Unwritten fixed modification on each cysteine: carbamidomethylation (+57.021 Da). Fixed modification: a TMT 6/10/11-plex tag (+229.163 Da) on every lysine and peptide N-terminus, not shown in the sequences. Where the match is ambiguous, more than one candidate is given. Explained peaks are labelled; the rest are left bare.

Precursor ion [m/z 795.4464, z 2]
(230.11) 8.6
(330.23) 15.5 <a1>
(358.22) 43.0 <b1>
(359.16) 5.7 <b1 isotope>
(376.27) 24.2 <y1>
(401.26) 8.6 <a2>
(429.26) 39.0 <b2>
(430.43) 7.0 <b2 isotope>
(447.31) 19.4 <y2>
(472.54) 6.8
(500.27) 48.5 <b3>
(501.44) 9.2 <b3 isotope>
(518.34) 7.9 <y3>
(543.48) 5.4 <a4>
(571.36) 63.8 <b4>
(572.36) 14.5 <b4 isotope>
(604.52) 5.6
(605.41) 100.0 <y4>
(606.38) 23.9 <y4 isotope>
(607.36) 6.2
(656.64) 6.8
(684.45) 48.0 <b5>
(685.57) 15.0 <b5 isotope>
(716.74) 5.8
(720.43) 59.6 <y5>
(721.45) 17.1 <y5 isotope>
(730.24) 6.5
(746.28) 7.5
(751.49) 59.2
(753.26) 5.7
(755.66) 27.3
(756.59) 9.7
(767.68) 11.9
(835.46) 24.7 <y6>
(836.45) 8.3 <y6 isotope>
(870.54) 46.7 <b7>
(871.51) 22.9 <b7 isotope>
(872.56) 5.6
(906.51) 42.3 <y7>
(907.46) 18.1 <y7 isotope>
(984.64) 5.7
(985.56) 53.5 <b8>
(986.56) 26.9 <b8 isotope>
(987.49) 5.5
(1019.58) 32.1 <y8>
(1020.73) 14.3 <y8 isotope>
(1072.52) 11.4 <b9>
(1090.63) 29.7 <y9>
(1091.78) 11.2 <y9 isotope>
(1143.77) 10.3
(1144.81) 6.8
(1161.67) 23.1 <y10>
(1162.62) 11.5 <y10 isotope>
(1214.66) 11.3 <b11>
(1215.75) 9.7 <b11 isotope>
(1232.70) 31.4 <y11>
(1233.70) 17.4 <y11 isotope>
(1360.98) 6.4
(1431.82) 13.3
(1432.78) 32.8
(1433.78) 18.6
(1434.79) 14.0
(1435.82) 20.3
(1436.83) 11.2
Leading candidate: QAAALADDSAAK
Confidence in the match: 99%
Modifications: only the fixed ones | Precursor error: -2.8 ppm | Bonds covered: 11 of 11 | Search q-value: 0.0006 | Precursor neutral mass: 1588.878 Da

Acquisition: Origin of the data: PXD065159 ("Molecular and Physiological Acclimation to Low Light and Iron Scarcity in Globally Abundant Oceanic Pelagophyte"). The sample is from Pelagomonas calceolata. Experimental condition: strain: CCMP1756; material: cells; medium: Aquil synthetic seawater; mixed conditions: iron replete, deplete and resupply at high and low light, day and night, plus pooled reference; fraction: 4. Digested with trypsin. Instrument: LTQ Orbitrap Velos; fragmentation: CID. Fragment masses are of low resolution, good to about 0.5 m/z.